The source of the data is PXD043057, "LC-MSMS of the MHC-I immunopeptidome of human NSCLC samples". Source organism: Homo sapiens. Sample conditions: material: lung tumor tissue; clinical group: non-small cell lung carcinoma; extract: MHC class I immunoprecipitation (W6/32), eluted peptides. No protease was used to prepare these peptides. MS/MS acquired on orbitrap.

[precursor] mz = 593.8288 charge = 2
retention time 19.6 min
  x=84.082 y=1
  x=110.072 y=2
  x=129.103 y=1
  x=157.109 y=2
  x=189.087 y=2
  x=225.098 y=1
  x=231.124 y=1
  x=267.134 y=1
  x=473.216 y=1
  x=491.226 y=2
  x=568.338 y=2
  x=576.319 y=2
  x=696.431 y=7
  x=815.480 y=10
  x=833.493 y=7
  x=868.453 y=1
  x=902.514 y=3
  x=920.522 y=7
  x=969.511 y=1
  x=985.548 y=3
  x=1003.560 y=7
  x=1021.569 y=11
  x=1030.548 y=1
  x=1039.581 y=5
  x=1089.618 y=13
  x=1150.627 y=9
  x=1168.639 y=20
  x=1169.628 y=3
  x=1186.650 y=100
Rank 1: RPWKKHSTF
Reliability: 0.99
Mods: none
Formula: C56H83N17O12
Calculated monoisotopic mass: 1185.6407 Da
Bonds covered: 6 of 8
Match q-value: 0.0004
Protein match: Necdin (NDN, Q99608)
Location: 220-228
Protein's organism: Homo sapiens
Fragment matches: 84.082 -> imm(K-NH3), 110.072 -> imm(H), 267.134 -> y(2)+, 473.216 -> y(4)-H2O+, 491.226 -> y(4)+, 568.338 -> b(4)+, 696.431 -> b(5)+, 815.480 -> b(6)-H2O+, 833.493 -> b(6)+, 902.514 -> b(7)-H2O+, 920.522 -> b(7)+, 1003.560 -> b(8)-H2O+, 1021.569 -> b(8)+, 1030.548 -> y(8)+, 1186.650 -> prec+